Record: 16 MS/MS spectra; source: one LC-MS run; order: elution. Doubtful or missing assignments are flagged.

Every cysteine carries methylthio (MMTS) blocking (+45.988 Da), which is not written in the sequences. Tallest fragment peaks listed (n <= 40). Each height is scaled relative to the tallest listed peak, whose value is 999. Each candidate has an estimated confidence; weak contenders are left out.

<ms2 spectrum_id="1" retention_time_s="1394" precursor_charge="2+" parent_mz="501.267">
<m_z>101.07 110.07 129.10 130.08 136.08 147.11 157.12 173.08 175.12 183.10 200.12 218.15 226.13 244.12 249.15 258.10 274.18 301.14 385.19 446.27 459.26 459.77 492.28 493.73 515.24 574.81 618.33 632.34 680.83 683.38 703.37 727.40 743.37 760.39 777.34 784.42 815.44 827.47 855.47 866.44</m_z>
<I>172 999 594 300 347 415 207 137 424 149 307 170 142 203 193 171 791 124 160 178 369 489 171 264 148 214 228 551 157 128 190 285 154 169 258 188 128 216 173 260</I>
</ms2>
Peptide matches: {"HHQIPDVR": "moderate, 65%", "LQGEIENAK": "very weak, 10%"}
More than one sequence is compatible with the scan.
Observed mass: 1000.519 Da
Assigned peaks under the best match: 175.12 [y1], 274.18 [y2], 727.40 [y6], 110.07 [Imm-H]

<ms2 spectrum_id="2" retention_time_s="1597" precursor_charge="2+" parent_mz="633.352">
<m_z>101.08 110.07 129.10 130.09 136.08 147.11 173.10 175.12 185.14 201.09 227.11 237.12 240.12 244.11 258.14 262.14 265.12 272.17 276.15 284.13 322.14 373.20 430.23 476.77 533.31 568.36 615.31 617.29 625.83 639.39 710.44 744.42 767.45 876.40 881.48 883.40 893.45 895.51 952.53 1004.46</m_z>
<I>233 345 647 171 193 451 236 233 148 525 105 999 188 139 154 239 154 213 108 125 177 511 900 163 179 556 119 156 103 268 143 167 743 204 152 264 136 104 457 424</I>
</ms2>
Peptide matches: {"AELGQGAAPAKPR": "very strong, 99%"}
Monoisotopic mass: 1264.6888 Da
Bonds covered: 9 of 12
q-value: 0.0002
Taxon: Gallus gallus
Observed mass: 1264.689 Da
Assigned peaks: 175.12 [y1], 272.17 [y2], 568.36 [y5], 639.39 [y6], 710.44 [y7], 767.45 [y8], 895.51 [y9], 952.53 [y10], 476.77 [y10^2], 533.31 [y11^2]

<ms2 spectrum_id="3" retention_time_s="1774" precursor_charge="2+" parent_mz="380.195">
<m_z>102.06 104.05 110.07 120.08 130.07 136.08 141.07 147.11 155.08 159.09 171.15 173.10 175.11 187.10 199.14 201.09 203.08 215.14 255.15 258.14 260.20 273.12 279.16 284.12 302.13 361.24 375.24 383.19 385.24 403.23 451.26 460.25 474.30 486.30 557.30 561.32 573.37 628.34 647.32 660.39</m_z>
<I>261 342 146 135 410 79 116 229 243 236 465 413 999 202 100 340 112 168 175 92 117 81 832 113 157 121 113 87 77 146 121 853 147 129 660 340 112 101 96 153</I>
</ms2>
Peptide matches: {"MAPGIDR": "strong, 95%"}
Monoisotopic mass: 758.3745 Da
Bonds covered: 4 of 6
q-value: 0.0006
Taxon: Gallus gallus
Observed mass: 758.375 Da
Assigned peaks: 403.23 [y3], 460.25 [y4], 557.30 [y5], 279.16 [y5^2], 628.34 [y6], 203.08 [b2], 273.12 [y2-NH3], 383.19 [int(PGID)], 104.05 [Imm-M]

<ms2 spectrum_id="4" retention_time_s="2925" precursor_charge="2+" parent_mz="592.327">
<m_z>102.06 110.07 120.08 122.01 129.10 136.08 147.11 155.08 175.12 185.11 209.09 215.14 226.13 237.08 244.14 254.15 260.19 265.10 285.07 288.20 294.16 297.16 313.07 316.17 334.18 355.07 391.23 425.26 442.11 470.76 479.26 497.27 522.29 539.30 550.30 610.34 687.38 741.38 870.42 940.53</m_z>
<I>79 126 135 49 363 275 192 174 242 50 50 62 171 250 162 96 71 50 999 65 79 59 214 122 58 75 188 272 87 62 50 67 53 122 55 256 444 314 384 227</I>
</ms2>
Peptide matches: {"KDPGVPGAAPFK": "strong, 90%"}
Monoisotopic mass: 1182.6397 Da
Bonds covered: 4 of 11
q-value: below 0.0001
Taxon: Gallus gallus
Observed mass: 1182.639 Da
Assigned peaks: 147.11 [y1], 391.23 [y3], 687.38 [y7], 940.53 [y10], 470.76 [y10^2], 497.27 [b5], 129.10 [y1-H2O], 479.26 [b5-H2O], 120.08 [Imm-F]

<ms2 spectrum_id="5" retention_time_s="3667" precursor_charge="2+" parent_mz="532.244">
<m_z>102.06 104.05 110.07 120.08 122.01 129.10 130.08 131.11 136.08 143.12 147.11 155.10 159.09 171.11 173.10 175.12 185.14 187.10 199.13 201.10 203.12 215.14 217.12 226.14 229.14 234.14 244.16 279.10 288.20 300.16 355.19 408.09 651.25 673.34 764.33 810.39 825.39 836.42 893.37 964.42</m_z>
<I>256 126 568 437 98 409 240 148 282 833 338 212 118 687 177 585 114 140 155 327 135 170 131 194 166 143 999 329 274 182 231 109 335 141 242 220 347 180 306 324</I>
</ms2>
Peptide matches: {"VAELCEEPK": "very strong, 99%"}
Monoisotopic mass: 1062.4726 Da
Bonds covered: 5 of 8
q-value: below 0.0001
Taxon: Gallus gallus
Observed mass: 1062.473 Da
Assigned peaks: 147.11 [y1], 651.25 [y5], 764.33 [y6], 893.37 [y7], 964.42 [y8], 171.11 [b2], 300.16 [b3], 355.19 [y3-H2O], 143.12 [a2], 408.09 [int(CEE)], 102.06 [Imm-E]

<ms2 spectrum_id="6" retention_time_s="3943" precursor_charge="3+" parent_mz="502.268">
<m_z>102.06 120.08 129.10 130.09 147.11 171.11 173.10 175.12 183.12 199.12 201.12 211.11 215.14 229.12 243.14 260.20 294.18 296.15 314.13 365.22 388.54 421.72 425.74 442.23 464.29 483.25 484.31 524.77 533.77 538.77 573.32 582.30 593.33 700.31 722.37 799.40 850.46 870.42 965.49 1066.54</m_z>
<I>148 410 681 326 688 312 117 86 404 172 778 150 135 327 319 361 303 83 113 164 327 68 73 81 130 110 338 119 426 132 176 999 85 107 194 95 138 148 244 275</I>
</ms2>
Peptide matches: {"EVIPTDKEEVAFK": "very strong, 99%"}
Monoisotopic mass: 1503.7821 Da
Bonds covered: 11 of 12
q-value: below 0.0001
Taxon: Gallus gallus
Observed mass: 1503.782 Da
Assigned peaks: 147.11 [y1], 294.18 [y2], 365.22 [y3], 183.12 [y3^2], 464.29 [y4], 593.33 [y5], 722.37 [y6], 850.46 [y7], 425.74 [y7^2], 965.49 [y8], 483.25 [y8^2], 1066.54 [y9], 533.77 [y9^2], 582.30 [y10^2], 388.54 [y10^3], 229.12 [b2], 129.10 [y1-H2O], 130.09 [y1-NH3], 524.77 [y9-H2O^2], 102.06 [a1], 201.12 [a2], 314.13 [int(PTD)], 442.23 [int(PTDK)], 700.31 [int(PTDKEE)], 120.08 [Imm-F]

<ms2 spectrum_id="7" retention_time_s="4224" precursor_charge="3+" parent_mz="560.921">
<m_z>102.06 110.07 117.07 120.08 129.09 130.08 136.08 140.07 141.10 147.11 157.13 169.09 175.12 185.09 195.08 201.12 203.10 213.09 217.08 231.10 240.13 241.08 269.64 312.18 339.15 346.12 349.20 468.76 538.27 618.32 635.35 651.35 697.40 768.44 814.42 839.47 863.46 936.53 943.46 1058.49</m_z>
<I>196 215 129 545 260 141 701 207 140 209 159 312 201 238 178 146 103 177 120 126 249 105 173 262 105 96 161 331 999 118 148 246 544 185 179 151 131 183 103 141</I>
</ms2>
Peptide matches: {"ETGSFTDEYLPEHR": "very strong, 99%"}
Monoisotopic mass: 1679.7427 Da
Bonds covered: 8 of 13
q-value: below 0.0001
Taxon: Gallus gallus
Observed mass: 1679.741 Da
Assigned peaks: 175.12 [y1], 312.18 [y2], 538.27 [y4], 269.64 [y4^2], 651.35 [y5], 814.42 [y6], 943.46 [y7], 1058.49 [y8], 231.10 [b2], 213.09 [b2-H2O], 102.06 [a1], 203.10 [a2], 346.12 [int(TDE)], 110.07 [Imm-H], 120.08 [Imm-F], 136.08 [Imm-Y]

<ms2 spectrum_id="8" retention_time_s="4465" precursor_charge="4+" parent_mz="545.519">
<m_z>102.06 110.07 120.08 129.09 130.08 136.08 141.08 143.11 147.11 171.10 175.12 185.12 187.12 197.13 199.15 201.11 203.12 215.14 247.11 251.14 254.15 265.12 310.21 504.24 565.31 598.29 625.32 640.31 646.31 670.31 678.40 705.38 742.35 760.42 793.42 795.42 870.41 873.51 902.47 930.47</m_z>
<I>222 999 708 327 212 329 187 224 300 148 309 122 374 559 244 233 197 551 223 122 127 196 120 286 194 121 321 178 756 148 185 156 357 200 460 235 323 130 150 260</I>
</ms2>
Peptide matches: {"ELSERPEAFLHQAEEHTR": "strong, 90%"}
Monoisotopic mass: 2178.0454 Da
Bonds covered: 5 of 17
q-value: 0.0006
Taxon: Gallus gallus
Observed mass: 2178.047 Da
Assigned peaks: 175.12 [y1], 742.35 [y6], 870.41 [y7], 504.24 [y8^2], 646.31 [y16^3], 102.06 [a1], 215.14 [a2], 110.07 [Imm-H], 120.08 [Imm-F]

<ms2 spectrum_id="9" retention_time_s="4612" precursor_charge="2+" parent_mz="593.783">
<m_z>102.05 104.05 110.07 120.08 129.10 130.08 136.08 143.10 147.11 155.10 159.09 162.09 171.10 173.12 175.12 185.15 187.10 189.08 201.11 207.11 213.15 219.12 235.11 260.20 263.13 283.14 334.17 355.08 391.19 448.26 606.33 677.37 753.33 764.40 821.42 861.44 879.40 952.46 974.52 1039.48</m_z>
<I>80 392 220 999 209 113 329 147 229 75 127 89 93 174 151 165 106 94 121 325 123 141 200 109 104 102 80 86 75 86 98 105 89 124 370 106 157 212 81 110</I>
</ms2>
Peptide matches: {"FSMGSASAGMIK": "very strong, 99%"}
Monoisotopic mass: 1185.5522 Da
Bonds covered: 9 of 11
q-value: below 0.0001
Observed mass: 1185.551 Da
Assigned peaks: 147.11 [y1], 260.20 [y2], 448.26 [y4], 606.33 [y6], 677.37 [y7], 764.40 [y8], 821.42 [y9], 952.46 [y10], 1039.48 [y11], 207.11 [a2], 104.05 [Imm-M], 120.08 [Imm-F]

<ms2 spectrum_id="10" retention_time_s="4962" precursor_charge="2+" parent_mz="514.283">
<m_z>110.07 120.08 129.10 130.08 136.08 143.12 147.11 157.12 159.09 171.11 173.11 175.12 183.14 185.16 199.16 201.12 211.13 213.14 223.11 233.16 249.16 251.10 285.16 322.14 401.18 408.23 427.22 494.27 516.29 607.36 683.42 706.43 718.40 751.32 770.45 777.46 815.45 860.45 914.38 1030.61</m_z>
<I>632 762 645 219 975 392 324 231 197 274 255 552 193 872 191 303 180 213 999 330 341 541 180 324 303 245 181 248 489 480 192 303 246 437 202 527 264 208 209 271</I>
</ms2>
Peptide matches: {"SYAVIFATR": "very strong, 99%"}
Monoisotopic mass: 1026.5498 Da
Bonds covered: 5 of 8
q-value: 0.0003
Taxon: Gallus gallus
Observed mass: 1026.551 Da
Assigned peaks: 175.12 [y1], 494.27 [y4], 607.36 [y5], 706.43 [y6], 777.46 [y7], 251.10 [b2], 322.14 [b3], 223.11 [a2], 120.08 [Imm-F], 136.08 [Imm-Y]

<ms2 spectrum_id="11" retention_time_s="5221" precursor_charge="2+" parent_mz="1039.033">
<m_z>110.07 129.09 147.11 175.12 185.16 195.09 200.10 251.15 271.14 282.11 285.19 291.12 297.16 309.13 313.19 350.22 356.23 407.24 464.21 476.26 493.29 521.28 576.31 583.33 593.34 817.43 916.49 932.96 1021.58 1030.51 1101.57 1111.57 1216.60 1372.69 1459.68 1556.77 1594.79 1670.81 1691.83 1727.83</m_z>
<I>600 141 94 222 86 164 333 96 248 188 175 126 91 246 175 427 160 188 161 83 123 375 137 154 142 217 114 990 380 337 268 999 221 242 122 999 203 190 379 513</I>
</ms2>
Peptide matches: {"VIHGNPSGVDNAVGTWGGALR": "very strong, 99%"}
Monoisotopic mass: 2076.0501 Da
Bonds covered: 10 of 20
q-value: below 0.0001
Taxon: Gallus gallus
Observed mass: 2076.051 Da
Assigned peaks: 175.12 [y1], 817.43 [y8], 916.49 [y9], 1101.57 [y11], 1216.60 [y12], 1372.69 [y14], 1556.77 [y16], 1670.81 [y17], 1727.83 [y18], 932.96 [y19^2], 350.22 [b3], 407.24 [b4], 521.28 [b5], 185.16 [a2], 493.29 [a5], 1030.51 [precursor-NH3^2], 195.09 [int(HG)], 251.15 [int(IH)], 309.13 [int(HGN)], 110.07 [Imm-H]

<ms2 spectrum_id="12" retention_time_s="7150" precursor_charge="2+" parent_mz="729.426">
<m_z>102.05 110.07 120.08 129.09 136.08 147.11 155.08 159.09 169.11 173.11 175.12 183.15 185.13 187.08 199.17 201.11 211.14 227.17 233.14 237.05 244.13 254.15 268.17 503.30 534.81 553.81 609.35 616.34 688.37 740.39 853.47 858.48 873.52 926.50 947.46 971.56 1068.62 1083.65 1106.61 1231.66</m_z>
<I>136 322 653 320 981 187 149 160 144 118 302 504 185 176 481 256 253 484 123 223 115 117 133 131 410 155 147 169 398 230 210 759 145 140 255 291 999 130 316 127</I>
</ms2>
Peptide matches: {"LLYPLGLGQTNLR": "very strong, 99%"}
Monoisotopic mass: 1456.8402 Da
Bonds covered: 7 of 12
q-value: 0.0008
Observed mass: 1456.837 Da
Assigned peaks: 175.12 [y1], 503.30 [y4], 688.37 [y6], 858.48 [y8], 971.56 [y9], 1068.62 [y10], 534.81 [y10^2], 1231.66 [y11], 616.34 [y11^2], 227.17 [b2], 211.14 [int(PL)], 268.17 [int(PLG)], 136.08 [Imm-Y]

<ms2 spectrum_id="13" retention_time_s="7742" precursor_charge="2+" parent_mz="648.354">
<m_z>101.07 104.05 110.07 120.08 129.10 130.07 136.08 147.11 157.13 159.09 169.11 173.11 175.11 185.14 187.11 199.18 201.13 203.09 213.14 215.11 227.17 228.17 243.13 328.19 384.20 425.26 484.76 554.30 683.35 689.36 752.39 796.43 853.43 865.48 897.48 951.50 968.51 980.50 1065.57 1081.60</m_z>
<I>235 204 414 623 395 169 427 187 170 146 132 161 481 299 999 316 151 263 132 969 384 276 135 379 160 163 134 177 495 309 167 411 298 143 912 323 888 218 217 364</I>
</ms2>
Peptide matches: {"DVLATIEEHLR": "very strong, 99%"}
Monoisotopic mass: 1294.6881 Da
Bonds covered: 7 of 10
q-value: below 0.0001
Taxon: Gallus gallus
Observed mass: 1294.693 Da
Assigned peaks: 425.26 [y3], 554.30 [y4], 683.35 [y5], 796.43 [y6], 897.48 [y7], 968.51 [y8], 484.76 [y8^2], 1081.60 [y9], 328.19 [b3], 951.50 [y8-NH3], 853.43 [b8-H2O], 110.07 [Imm-H]

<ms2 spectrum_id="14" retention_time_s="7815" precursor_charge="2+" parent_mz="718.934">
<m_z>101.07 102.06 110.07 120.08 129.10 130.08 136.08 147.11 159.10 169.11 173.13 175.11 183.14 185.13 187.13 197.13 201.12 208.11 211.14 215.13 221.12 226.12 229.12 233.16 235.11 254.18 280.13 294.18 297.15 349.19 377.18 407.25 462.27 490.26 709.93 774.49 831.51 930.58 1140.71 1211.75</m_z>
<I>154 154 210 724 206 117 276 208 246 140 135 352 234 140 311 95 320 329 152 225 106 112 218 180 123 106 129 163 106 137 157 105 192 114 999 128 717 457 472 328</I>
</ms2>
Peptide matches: {"QPAPLVGPLLIYR": "strong, 90%"}
Monoisotopic mass: 1435.8551 Da
Bonds covered: 5 of 12
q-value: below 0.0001
Taxon: Gallus gallus
Observed mass: 1435.853 Da
Assigned peaks: 774.49 [y6], 831.51 [y7], 930.58 [y8], 1140.71 [y10], 1211.75 [y11], 226.12 [b2], 297.15 [b3], 208.11 [b2-H2O], 280.13 [b3-NH3], 377.18 [b4-NH3], 490.26 [b5-NH3], 101.07 [a1], 709.93 [precursor-H2O^2], 211.14 [int(PL)]

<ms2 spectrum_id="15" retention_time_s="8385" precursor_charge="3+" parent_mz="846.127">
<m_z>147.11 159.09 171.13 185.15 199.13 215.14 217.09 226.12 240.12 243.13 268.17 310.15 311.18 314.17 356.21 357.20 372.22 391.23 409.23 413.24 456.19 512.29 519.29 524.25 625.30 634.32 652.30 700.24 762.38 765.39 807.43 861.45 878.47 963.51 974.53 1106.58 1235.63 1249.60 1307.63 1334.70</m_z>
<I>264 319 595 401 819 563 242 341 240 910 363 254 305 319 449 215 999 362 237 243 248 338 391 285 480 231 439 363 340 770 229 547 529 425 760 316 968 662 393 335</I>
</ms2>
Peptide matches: {"VVLEAPGLSAPTEANILVQDFPQK": "strong, 90%"}
Monoisotopic mass: 2535.3585 Da
Bonds covered: 7 of 23
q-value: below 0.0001
Observed mass: 2535.359 Da
Assigned peaks: 147.11 [y1], 372.22 [y3], 519.29 [y4], 634.32 [y5], 762.38 [y6], 861.45 [y7], 974.53 [y8], 226.12 [int(APG)], 268.17 [int(PGL)]

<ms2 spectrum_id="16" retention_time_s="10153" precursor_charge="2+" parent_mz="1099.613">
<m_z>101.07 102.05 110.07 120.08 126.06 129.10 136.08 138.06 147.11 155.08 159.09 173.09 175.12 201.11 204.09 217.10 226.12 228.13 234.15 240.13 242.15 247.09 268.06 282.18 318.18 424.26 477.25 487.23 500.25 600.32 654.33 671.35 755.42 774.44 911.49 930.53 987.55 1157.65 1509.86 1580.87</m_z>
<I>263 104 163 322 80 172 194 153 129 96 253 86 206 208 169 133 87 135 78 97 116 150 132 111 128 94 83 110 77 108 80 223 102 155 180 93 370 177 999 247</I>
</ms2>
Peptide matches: {"TAQGFLAPLAAAVGGVASQEVLK": "strong, 90%"}
Monoisotopic mass: 2197.2107 Da
Bonds covered: 8 of 22
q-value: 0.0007
Taxon: Gallus gallus
Observed mass: 2197.211 Da
Assigned peaks: 147.11 [y1], 774.44 [y7], 930.53 [y9], 987.55 [y10], 1157.65 [y12], 1509.86 [y16], 755.42 [y16^2], 1580.87 [y17], 173.09 [b2], 129.10 [y1-H2O], 155.08 [b2-H2O], 487.23 [b5-H2O], 600.32 [b6-H2O], 671.35 [b7-H2O], 228.13 [int(AVG)], 242.15 [int(AAV)], 318.18 [int(GFL)], 101.07 [Imm-Q], 120.08 [Imm-F]

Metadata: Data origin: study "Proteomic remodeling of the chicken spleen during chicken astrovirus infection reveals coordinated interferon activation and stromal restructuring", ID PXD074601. The sample is from Gallus gallus. The sample: strain: specific-pathogen-free White Leghorn; material: spleen; time: 4 days post-infection. Digestion of the proteins employed trypsin. Mass spectrometer used: Q Exactive.